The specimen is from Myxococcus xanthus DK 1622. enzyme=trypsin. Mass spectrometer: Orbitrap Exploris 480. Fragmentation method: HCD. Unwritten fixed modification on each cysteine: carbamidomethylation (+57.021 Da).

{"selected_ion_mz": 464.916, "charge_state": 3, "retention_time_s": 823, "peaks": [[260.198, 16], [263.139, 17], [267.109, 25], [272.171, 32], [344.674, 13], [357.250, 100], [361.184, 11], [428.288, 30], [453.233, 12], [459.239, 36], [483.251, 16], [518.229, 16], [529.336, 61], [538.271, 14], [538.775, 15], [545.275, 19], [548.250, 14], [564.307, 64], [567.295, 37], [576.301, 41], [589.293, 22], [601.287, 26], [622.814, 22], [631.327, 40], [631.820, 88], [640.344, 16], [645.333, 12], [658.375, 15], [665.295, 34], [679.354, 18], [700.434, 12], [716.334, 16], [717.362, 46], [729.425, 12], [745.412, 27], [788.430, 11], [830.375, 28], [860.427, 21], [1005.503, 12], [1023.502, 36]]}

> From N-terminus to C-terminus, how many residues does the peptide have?
The peptide is 12 residues long.

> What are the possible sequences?
LQKYDSETAPLK
Confidence: firm
Alternative assignments: none

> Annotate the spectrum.
260.198,y(2)
357.250,y(3)
428.288,y(4)
529.336,y(5)
658.375,y(6)
745.412,y(7)
1023.502,y(9)
576.301,y(10)(2+)
567.295,y(10)-H2O(2+)
631.327,y(11)-H2O(2+)
631.820,y(11)-NH3(2+)
717.362,b(6)-H2O
459.239,parent-NH3(3+)

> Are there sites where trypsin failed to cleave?
1 missed: after K3.

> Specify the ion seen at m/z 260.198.
m/z 260.198 is due to y(2), that is, the last 2 residues (LK), charge 1+.